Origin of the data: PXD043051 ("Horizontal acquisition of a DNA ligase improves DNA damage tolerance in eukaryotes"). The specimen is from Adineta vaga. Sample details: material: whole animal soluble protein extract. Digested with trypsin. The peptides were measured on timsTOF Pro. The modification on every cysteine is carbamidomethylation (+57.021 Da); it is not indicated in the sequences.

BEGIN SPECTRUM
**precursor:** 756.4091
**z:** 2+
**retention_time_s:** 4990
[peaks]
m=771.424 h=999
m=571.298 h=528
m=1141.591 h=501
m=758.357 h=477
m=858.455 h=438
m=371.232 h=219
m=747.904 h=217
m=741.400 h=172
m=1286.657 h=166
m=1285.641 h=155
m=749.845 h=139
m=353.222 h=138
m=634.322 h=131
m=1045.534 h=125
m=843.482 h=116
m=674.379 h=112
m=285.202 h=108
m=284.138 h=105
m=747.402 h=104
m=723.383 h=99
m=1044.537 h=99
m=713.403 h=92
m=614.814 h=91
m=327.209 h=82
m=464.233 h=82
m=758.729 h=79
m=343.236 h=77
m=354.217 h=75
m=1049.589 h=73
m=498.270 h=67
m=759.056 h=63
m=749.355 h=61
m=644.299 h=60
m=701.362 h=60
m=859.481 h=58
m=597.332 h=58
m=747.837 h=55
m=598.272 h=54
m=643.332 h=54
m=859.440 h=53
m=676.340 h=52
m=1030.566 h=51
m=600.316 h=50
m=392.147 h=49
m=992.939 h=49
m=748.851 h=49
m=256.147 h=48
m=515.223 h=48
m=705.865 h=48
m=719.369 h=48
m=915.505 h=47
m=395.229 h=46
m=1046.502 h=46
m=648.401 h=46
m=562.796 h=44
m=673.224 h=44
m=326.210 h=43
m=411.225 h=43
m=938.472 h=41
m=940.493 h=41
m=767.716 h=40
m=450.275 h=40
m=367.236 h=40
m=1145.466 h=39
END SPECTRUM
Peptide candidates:
1. LLGSPWSPPIWMK (0.99)
Mods: none
Molecular formula: C74H110N16O16S
Bonds covered: 8 of 12
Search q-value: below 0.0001
From protein: Glucosylceramidase (XAT740_LOCUS52818, A0A816DW24)
Protein positions: 143-155
Measured neutral mass: 1510.804 Da
Order not fixed by the main ion series: P9-I10, W11-K13
Assignments: {"256.147": "int(PW-CO)", "284.138": "int(PW)", "343.236": "a4", "353.222": "b4-H2O", "371.232": "b4", "395.229": "int(SPPI)", "450.275": "b5-H2O", "464.233": "y3", "571.298": "y9 2+", "614.814": "y10 2+", "634.322": "y11-H2O 2+", "643.332": "y11 2+", "674.379": "y5", "713.403": "a7", "723.383": "b7-H2O", "741.400": "b7", "747.402": "p-H2O 2+", "747.904": "p-NH3 2+", "771.424": "y6", "858.455": "y7", "1030.566": "b10-H2O", "1044.537": "y8", "1045.534": "y8 isotope", "1141.591": "y9", "1285.641": "y11"}